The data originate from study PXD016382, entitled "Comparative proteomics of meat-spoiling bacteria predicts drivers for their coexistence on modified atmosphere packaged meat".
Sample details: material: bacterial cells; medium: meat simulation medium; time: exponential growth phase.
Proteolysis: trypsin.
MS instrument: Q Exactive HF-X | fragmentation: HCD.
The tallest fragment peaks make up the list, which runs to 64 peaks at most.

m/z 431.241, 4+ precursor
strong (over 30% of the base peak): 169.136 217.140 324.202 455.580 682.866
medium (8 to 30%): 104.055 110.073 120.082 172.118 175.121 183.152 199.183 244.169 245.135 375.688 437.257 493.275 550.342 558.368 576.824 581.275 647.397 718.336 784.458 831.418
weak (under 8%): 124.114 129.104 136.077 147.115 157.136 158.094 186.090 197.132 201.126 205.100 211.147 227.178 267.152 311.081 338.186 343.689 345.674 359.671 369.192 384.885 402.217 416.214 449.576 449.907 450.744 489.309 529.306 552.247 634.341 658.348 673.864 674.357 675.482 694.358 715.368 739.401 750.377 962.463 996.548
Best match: LMIPDRPDHPIVYR, firm
Formula: C78H124N22O20S
Calculated monoisotopic mass: 1720.9083 Da
Explained intensity: 66%
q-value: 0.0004
Protein: Cardiolipin synthase (cls, A0A9Q3T003)
Location: 364-377
Organism: Leuconostoc gasicomitatum
Observed mass: 1720.935 Da
Peak annotations: 682.866: y11++, 217.140: a2, 324.202: y5++, 455.580: y11+++, 437.257: y3, 647.397: y5, 581.275: int. PDRPD, 245.135: b2, 175.121: y1, 718.336: int. PDRPDH, 183.152: int. IP-CO, 550.342: y4, 493.275: y12+++, 784.458: y6, 110.073: immonium H, 104.055: immonium M, 576.824: y9++, 211.147: int. IP, 674.357: y11-NH3++, 136.077: immonium Y, 369.192: int. PDR, 634.341: y10++, 338.186: y2, 384.885: y9+++, 996.548: y8, 673.864: y11-H2O++, 158.094: y1-NH3